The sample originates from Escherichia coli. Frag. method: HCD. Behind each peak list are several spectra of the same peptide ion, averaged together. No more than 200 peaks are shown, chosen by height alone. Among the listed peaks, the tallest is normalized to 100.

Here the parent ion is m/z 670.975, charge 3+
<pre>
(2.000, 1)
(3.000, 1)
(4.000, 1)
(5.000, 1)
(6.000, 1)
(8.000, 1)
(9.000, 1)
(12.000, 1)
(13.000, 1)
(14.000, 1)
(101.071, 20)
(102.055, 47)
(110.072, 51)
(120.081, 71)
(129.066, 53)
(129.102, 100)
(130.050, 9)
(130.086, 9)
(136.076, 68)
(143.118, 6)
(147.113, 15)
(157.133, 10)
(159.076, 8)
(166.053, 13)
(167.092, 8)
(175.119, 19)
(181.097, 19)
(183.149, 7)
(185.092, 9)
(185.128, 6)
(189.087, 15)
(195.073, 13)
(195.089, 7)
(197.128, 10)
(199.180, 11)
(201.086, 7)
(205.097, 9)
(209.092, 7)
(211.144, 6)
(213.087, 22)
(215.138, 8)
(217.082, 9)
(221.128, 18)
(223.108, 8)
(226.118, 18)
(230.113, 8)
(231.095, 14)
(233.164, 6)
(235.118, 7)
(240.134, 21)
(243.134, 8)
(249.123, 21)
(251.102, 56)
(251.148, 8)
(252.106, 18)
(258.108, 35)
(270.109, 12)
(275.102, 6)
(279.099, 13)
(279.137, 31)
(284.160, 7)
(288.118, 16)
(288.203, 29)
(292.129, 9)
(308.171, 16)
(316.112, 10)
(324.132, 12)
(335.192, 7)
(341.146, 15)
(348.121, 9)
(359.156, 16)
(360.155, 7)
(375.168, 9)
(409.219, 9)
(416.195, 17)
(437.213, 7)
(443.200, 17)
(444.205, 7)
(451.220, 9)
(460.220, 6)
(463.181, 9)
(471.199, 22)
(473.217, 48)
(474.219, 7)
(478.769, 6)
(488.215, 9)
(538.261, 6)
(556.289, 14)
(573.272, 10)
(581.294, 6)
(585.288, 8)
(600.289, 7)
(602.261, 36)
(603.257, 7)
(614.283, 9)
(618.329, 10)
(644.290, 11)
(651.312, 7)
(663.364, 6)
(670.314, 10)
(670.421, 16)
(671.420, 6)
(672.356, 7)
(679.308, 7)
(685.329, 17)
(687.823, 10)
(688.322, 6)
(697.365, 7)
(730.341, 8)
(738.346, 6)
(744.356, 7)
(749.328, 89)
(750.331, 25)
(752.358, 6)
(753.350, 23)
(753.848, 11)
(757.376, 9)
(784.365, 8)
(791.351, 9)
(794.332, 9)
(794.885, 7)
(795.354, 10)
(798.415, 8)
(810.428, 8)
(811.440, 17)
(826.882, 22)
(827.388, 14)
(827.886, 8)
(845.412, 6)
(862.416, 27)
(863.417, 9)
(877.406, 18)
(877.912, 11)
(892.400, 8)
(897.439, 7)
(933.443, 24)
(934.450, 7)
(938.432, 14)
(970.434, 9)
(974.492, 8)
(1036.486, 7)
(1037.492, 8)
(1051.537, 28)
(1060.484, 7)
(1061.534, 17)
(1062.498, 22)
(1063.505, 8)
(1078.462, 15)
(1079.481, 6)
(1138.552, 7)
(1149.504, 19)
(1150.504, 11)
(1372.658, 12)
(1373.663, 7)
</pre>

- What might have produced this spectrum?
  AGETFGEEKEAIFEGHIM[+15.9949]
ID confidence: near certain, 99%

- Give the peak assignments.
  y1: 166.053
y2: 279.137
y3: 416.195
y4: 473.217
y5: 602.261
y6: 749.328
y6++: 375.168
y7: 862.416
y8: 933.443
y9: 1062.498
y13++: 753.350
y14++: 826.882
y15++: 877.406
y17++: 970.434
b2: 129.066
b3: 258.108
b4: 359.156
b10: 1078.462
b11: 1149.504
y2-CH4SO: 215.138
y4-CH4SO: 409.219
y5-CH4SO: 538.261
y6-CH4SO: 685.329
y7-CH4SO: 798.415
y11-H2O++: 651.312
y14-CH4SO++: 794.885
y15-CH4SO++: 845.412
y17-CH4SO++: 938.432
b4-H2O: 341.146
b5-H2O: 488.215
a2: 101.071
a3: 230.113
int(GET-H2O): 270.109
int(GET): 288.118
int(GHI): 308.171
int(GEE): 316.112
int(EGH): 324.132
int(EGHI): 437.213
int(GEEK): 444.205
int(FGEE): 463.181
int(FEGH): 471.199
Imm-E: 102.055
Imm-H: 110.072
Imm-F: 120.081
b4 M+1: 360.155
y4 M+1: 474.219
y5 M+1: 603.257
y6 M+1: 750.331
y13++ M+1: 753.848
y14++ M+1: 827.388
y14++ M+2: 827.886
y7 M+1: 863.417
y15++ M+1: 877.912
y8 M+1: 934.450
y9 M+1: 1063.505
b10 M+1: 1079.481
b11 M+1: 1150.504

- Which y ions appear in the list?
  y1, y2, y3, y4, y5, y6, y7, y8, y9, y13, y14, y15 and y17.

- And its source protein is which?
  Phosphoenolpyruvate-protein phosphotransferase (ptsI, P08839), residues 61 to 78.